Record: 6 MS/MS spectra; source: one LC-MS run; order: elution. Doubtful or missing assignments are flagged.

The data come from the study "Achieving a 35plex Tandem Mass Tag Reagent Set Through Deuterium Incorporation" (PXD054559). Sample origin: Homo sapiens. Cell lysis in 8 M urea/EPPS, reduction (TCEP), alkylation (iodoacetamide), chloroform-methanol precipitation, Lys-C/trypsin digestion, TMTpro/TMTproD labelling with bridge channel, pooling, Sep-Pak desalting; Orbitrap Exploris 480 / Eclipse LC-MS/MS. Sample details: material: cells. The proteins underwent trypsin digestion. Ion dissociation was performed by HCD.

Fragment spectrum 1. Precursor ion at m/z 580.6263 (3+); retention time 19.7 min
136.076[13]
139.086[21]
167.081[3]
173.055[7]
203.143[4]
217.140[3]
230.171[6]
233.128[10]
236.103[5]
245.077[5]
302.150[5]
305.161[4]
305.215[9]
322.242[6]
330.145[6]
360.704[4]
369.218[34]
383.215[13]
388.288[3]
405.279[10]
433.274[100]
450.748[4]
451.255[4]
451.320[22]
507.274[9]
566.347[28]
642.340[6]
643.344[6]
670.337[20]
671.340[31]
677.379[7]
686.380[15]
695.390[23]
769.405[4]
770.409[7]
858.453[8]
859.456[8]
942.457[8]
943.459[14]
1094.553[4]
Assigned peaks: nothing assigned
Sequence: no reliable match

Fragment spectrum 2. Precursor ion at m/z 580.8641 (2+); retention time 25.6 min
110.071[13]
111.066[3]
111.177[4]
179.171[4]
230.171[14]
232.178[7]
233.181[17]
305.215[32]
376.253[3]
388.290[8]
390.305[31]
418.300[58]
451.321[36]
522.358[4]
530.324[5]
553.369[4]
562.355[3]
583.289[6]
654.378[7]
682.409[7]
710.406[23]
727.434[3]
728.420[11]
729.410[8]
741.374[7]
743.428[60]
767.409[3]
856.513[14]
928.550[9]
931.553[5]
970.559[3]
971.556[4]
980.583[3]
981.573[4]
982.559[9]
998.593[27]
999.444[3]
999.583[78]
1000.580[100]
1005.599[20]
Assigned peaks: nothing assigned
Sequence: unknown

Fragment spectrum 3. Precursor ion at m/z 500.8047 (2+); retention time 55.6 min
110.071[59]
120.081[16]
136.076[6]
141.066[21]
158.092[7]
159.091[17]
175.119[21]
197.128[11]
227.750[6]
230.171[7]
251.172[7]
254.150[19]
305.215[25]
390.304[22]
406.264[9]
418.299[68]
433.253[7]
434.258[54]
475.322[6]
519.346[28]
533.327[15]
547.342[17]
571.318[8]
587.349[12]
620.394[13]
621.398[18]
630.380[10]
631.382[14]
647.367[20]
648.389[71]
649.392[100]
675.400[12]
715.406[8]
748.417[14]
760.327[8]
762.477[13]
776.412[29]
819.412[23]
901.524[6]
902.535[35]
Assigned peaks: nothing assigned
Sequence: none found

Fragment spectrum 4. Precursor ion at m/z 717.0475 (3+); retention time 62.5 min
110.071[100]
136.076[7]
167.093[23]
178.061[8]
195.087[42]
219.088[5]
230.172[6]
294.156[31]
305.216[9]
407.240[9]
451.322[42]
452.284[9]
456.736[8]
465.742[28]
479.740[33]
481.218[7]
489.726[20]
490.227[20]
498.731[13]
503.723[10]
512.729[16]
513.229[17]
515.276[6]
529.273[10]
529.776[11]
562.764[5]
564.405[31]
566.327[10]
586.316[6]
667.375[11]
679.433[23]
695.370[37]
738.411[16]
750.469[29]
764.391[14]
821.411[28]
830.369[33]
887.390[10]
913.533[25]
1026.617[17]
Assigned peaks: nothing assigned
Sequence: not identified

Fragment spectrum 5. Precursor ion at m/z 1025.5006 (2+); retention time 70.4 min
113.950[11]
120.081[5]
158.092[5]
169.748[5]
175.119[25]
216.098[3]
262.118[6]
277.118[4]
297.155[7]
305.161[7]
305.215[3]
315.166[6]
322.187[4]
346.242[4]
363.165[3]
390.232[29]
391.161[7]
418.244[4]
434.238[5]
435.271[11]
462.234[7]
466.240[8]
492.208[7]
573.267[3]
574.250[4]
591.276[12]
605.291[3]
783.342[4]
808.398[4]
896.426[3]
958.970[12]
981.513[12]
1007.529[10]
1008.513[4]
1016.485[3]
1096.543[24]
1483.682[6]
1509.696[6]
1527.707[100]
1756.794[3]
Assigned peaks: nothing assigned
Sequence: unidentified

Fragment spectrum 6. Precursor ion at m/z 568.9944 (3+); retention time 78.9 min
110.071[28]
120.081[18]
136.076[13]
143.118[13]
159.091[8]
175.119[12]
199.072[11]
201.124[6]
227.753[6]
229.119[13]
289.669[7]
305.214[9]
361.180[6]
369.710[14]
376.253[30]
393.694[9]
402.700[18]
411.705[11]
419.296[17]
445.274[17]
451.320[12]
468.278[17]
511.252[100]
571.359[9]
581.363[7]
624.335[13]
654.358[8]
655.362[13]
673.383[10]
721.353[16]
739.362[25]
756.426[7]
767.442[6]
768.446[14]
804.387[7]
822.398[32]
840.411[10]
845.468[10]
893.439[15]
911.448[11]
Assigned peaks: nothing assigned
Sequence: unidentified